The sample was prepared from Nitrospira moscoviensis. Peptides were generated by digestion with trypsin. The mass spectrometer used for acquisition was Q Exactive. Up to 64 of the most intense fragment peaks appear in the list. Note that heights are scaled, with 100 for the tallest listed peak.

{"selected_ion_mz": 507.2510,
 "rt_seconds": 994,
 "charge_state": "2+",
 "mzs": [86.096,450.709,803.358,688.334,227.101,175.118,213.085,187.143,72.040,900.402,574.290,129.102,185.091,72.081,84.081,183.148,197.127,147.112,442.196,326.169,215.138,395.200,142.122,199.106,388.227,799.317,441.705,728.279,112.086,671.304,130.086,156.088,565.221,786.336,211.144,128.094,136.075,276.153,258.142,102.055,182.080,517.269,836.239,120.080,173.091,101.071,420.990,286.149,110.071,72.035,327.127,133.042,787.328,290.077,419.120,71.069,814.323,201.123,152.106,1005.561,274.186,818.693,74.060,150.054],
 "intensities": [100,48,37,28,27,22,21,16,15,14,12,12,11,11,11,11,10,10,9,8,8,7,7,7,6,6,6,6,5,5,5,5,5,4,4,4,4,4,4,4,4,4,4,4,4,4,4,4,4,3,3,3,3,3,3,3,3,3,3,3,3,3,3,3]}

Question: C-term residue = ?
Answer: Arginine, symbol R.

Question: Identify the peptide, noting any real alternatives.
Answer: {"LPDNGENVR": "99%"}

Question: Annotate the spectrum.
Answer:
mz,ion
72.081,immonium V
86.096,immonium L/I
102.055,immonium E
112.086,immonium R-NH3
175.118,y1
183.148,a2
185.091,int PD-CO
211.144,b2
213.085,int PD
274.186,y2
326.169,b3
327.127,int PDN
388.227,y3
441.705,y8-H2O²⁺
442.196,y8-NH3²⁺
450.709,y8²⁺
517.269,y4
574.290,y5
671.304,y6-NH3
688.334,y6
786.336,y7-NH3
803.358,y7
900.402,y8

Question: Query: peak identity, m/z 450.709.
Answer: m/z 450.709 represents y8²⁺, namely the last 8 residues (PDNGENVR), charge 2+.

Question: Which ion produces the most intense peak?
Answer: The ion at m/z 86.096 is immonium L/I, corresponding to the immonium ion of leucine or isoleucine.

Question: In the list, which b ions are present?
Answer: b2 and b3.